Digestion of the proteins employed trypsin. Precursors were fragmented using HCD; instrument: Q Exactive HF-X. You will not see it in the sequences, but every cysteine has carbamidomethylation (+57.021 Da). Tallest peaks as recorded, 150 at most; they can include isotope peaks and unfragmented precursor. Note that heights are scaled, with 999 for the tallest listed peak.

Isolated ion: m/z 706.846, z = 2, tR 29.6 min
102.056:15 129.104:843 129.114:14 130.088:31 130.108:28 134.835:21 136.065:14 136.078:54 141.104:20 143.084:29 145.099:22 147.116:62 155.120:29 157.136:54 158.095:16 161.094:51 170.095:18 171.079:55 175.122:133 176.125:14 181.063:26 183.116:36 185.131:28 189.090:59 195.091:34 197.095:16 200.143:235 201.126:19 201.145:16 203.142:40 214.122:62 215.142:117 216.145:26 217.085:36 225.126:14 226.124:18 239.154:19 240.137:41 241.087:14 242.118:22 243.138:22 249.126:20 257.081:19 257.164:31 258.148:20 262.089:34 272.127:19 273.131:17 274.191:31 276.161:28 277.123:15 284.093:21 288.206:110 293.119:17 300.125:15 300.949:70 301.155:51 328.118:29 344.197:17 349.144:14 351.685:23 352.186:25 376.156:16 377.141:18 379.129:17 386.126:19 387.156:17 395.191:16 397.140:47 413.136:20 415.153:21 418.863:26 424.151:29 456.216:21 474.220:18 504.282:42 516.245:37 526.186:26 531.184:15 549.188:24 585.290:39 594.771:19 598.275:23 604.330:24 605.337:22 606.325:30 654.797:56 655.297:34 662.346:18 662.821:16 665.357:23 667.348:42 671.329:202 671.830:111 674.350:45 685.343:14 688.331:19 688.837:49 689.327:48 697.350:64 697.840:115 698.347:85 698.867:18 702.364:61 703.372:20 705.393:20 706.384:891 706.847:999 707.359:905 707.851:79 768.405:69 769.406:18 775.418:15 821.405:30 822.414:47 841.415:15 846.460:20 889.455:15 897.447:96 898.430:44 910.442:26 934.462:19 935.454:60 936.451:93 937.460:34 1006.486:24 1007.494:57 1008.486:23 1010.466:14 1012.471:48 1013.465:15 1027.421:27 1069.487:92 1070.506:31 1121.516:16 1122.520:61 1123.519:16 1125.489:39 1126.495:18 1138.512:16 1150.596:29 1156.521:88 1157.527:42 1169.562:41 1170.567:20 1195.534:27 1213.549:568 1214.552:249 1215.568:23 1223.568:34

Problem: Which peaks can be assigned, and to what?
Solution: 175.122: y1 +R | 288.206: y2 +L | 504.282: y4 +SE | 667.348: y5 +Y | 768.405: y6 +T | 897.447: y7 +E | 1012.471: y8 +D | 1069.487: y9 +G | 1156.521: y10 +S | 1213.549: y11 +G | 671.329: y12++ +K | 200.143: b2 +AK | 257.164: b3 +G | 344.197: b4 +S | 516.245: b6 +GD | 1125.489: b11 | 158.095: y1-NH3 | 1138.512: y10-H2O | 1195.534: y11-H2O | 598.275: y11-H2O++ | 662.821: y12-NH3++ | 183.116: b2-NH3 | 239.154: b3-H2O | 240.137: b3-NH3 | 697.840: precursor-H2O++ | 706.847: precursor++ | 102.056: Imm-E | 129.114: Imm-R | 136.078: Imm-Y | 176.125: y1 isotope | 201.145: b2 isotope | 671.830: y12++ isotope | 698.347: precursor-H2O++ isotope | 769.406: y6 isotope | 1126.495: b11 isotope | 1157.527: y10 isotope | 1214.552: y11 isotope

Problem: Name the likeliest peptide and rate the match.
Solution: AKGSGDETYSELR
Match confidence: near certain, 99%
Alternative assignments: n/a

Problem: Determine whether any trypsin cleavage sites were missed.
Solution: Missed cleavage count: 1; located after K2.

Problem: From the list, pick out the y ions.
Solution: y1, y2, y4, y5, y6, y7, y8, y9, y10, y11 and y12.